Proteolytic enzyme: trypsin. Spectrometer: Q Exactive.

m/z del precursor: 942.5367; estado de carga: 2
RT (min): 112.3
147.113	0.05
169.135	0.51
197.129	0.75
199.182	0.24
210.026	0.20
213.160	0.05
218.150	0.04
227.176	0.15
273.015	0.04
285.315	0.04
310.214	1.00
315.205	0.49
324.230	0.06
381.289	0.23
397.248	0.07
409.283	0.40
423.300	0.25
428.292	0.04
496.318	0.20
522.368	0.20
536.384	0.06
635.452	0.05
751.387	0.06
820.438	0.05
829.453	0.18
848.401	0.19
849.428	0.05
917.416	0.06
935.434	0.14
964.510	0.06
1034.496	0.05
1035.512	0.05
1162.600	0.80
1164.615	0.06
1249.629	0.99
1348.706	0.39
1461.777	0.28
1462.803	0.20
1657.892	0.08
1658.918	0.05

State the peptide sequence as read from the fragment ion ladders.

Precursor m/z 942.5367, charge 2+, neutral mass 1883.059 Da.

y series, read from the C-terminus, starting from water plus a proton (19.018):
y1 147.113: +128.095 = K
y2 218.150: +71.037 = A
y3 315.205: +97.055 = P
y4 428.292: +113.087 = L/I
y6 751.387: +323.095 = possibly C(+57.02) + Y
y(n) 964.510: +213.123 = possibly G + R, or N + V
y(n) 1162.600: +198.090 = possibly P + T
y(n) 1249.629: +87.029 = S
y(n) 1348.706: +99.077 = V
y(n) 1461.777: +113.071 = L/I
y(n) 1657.892: +196.115 = possibly P + V
Last y ion to MH+: 226.17 = perhaps L/I + L/I

Start at 1.007 (a proton) and follow the b series from the N-terminus:
b2 227.176: +226.169 = perhaps L/I + L/I
b3 324.230: +97.054 = P
b4 423.300: +99.070 = V
b5 536.384: +113.084 = L/I
b6 635.452: +99.068 = V

From these steps alone: {226.169}PVLVS{198.090}{213.123}{323.095}LPAK. L stands for leucine or isoleucine, which have the same mass.

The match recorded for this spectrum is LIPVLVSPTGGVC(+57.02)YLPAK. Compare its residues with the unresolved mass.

LI weighs 226.168, for the gap of 226.169.
PT weighs 198.100, for the gap of 198.090.
GGV weighs 213.111, for the gap of 213.123.
C(+57.02)Y weighs 323.094, for the gap of 323.095.
Total: 1883.059 Da calculated, 1883.059 Da from the precursor.

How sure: confident
Identified fragments: 310.214 [int IPV]; 1249.629 [y12]; 1162.600 [y11]; 197.129 [int PV]; 169.135 [int PV-CO]; 315.205 [y3]; 409.283 [int PVLV]; 1348.706 [y13]; 1461.777 [y14]; 423.300 [b4]; 199.182 [a2]; 496.318 [int PVLVS]; 829.453 [y16 2+]; 227.176 [b2]; 1657.892 [y16]; 397.248 [int LVSP]; 964.510 [y9]; 751.387 [y6]; 324.230 [b3]; 536.384 [b5]; 635.452 [b6]; 213.160 [int VL]; 147.113 [y1]; 428.292 [y4]; 218.150 [y2]